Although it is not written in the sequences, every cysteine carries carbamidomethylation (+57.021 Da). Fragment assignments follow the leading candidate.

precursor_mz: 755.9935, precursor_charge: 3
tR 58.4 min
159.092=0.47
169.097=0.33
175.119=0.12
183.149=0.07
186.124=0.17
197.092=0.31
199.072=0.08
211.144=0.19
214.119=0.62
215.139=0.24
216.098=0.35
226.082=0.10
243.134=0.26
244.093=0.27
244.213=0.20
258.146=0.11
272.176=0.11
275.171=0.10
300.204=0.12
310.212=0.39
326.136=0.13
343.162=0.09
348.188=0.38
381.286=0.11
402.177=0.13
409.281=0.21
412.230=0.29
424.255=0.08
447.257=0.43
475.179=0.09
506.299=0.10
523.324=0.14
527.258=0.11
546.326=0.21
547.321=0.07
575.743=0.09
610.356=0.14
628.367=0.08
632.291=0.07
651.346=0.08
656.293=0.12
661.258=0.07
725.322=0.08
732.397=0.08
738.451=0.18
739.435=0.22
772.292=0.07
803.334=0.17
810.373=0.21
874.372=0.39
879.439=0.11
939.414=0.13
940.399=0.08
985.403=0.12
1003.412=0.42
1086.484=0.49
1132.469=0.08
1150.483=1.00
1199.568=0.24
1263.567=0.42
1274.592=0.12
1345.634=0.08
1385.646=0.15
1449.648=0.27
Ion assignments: {"Imm-W": 159.092, "a2": 186.124, "b2-NH3": 197.092, "b2": 214.119, "int(SQ)": 216.098, "int(NE-H2O)": 226.082, "int(NE)": 244.093, "y2-NH3": 258.146, "y2": 275.171, "b3-NH3": 326.136, "b3": 343.162, "y6^2+": 402.177, "y3": 412.230, "y4": 527.258, "y9^2+": 575.743, "y10^2+": 632.291, "y5": 656.293, "y11^2+": 725.322, "y6": 803.334, "y7-CH4SO": 810.373, "y7": 874.372, "y8-CH4SO": 939.414, "b9-H2O": 985.403, "b9": 1003.412, "y9-CH4SO": 1086.484, "y9-H2O": 1132.469, "y9": 1150.483, "y10-CH4SO": 1199.568, "b11": 1263.567, "y11-CH4SO": 1385.646, "y11": 1449.648}
Candidates, best first:
  VNEDGSSQWIFEAM[Oxidation]EDHQK	99%
Elemental formula: C96H140N26O36S
Intensity explained: 59%
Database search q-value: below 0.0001
Protein: Golgi apparatus membrane protein TVP23 homolog (EHI_148020, C4LSX2)
Residues: 95-113
Measured neutral mass: 2264.959 Da
Order not shown by the fragments: V1-N2, D4-Q8, Q18-K19

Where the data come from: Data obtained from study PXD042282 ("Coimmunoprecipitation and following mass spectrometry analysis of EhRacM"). Species: Entamoeba histolytica HM-1:IMSS. The sample: strain: HM-1:IMSS; material: trophozoites; genotype: HA-EhRacM overexpression; treatment: DSP crosslinking; medium: BIS medium; extract: anti-HA co-immunoprecipitation eluate. Enzymatic digestion was performed using trypsin. MS used: Orbitrap Fusion Lumos.